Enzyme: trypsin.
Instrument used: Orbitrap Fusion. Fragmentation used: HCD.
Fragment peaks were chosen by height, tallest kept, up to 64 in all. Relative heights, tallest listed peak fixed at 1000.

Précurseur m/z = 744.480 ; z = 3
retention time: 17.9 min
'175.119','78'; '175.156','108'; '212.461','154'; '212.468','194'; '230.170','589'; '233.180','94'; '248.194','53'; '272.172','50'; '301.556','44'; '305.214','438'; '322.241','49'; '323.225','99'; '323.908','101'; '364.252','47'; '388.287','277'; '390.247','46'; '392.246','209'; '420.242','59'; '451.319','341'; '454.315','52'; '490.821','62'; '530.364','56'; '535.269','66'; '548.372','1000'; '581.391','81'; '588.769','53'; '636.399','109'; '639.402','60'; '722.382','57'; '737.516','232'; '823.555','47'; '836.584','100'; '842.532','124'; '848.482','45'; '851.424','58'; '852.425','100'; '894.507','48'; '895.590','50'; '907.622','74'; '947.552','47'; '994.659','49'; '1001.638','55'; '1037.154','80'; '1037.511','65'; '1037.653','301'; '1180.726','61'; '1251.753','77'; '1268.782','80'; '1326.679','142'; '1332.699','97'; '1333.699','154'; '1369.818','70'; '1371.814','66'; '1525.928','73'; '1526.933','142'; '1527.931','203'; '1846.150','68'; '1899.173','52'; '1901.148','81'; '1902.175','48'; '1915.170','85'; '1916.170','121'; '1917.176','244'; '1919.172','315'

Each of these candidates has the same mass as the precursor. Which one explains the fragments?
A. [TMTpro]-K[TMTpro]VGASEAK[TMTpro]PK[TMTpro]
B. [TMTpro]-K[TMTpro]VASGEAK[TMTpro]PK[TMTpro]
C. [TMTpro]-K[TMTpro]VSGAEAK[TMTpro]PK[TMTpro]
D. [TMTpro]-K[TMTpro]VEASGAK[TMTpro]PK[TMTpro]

Option B. Looking at matched b and y ions, we get 7 for A, 10 for B, 8 for C and 7 for D.

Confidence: 0.99
Peak annotations: 305.214 = cleaved tag, 451.319 = y1, 454.315 = b3(2+), 530.364 = y2-18, 548.372 = y2, 737.516 = b1, 836.584 = b2, 842.532 = b8(2+), 907.622 = b3, 994.659 = b4, 1180.726 = b6, 1251.753 = b7